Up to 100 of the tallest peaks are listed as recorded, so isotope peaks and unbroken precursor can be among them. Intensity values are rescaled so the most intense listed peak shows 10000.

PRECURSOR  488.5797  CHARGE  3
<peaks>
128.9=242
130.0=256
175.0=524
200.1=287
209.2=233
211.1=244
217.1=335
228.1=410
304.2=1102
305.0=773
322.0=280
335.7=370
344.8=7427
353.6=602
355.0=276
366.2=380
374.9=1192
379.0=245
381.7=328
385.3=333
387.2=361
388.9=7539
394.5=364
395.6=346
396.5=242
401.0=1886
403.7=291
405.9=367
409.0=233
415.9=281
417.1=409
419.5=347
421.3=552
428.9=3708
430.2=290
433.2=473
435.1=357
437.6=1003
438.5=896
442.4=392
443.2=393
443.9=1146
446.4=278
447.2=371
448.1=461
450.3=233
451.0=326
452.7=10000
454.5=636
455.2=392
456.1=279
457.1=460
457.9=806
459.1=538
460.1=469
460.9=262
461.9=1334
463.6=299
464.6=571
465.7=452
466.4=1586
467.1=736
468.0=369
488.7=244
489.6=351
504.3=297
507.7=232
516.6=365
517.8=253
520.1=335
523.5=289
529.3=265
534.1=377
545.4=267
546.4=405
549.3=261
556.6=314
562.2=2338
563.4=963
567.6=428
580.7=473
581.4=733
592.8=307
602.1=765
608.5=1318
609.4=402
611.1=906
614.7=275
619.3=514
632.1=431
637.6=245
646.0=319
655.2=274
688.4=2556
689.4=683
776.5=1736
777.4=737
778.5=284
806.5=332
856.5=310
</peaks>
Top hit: ARPGPEPAPATDER, probability 99%
PTMs: none
Precursor error: +0.6 ppm
Bonds covered: 5 of 13
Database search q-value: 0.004
From protein: Plectin (PLEC, Q15149)
Protein positions: 164-177
Species: Homo sapiens
Cleavage: one end was not made by the enzyme
Order taken from the database: A1-R2, P3-E6, P7-A8, A10-D12, E13-R14
Fragment ions:
b8++ 388.9
y8++ 428.9
y6 688.4
b8 776.5
b6 608.5
y2 304.2
b9++ 437.6
b8 isotope 777.4
y6 isotope 689.4
b2 228.1
b6 isotope 609.4

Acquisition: The specimen is from Homo sapiens. The study looks for nuclear binding partners of the oncogenic p73 isoform ΔNp73α in keratinocytes transformed by beta-HPV type 38 E6/E7 (38HK). Tandem affinity purification of nuclear extracts from 38HK stably expressing ΔNp73α-TAP was compared with cells expressing the TAP tag alone as a negative control. Experimental condition: strain: 38HK (HPV38 E6/E7-transformed keratinocytes); material: nuclear protein extract; extract: tandem affinity purification (IgG then calmodulin). Proteolytic enzyme: trypsin. Recorded with CID fragmentation (instrument: LTQ Orbitrap Elite). MS2 resolution: low (0.5 m/z tolerance).